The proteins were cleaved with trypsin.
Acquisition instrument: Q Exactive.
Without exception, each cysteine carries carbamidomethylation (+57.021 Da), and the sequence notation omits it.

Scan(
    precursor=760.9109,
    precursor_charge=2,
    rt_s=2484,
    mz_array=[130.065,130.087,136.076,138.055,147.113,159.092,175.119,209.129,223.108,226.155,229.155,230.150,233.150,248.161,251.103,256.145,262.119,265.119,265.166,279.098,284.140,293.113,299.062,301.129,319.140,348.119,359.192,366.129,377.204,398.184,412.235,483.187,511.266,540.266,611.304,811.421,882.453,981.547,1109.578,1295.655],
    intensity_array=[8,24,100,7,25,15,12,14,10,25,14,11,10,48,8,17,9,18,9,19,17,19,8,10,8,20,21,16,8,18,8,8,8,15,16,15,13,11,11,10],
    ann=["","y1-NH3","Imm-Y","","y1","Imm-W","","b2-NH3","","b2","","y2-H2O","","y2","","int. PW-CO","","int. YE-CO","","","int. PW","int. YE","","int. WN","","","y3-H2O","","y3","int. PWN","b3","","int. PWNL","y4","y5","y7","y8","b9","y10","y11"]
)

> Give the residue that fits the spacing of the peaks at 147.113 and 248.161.
The gap amounts to 101.048; the matching residue is threonine (T) at residue mass 101.048.

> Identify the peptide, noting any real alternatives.
KPWNLASLAYETK
Certainty: 98%

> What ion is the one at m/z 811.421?
Peak m/z 811.421 -> y7: the last 7 residues (SLAYETK), charge 1+.

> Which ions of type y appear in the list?
y1, y2, y3, y4, y5, y7, y8, y10 and y11.

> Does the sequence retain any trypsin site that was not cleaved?
None.

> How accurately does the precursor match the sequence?
m/z (calc) = 760.9090; error = +2.5 ppm.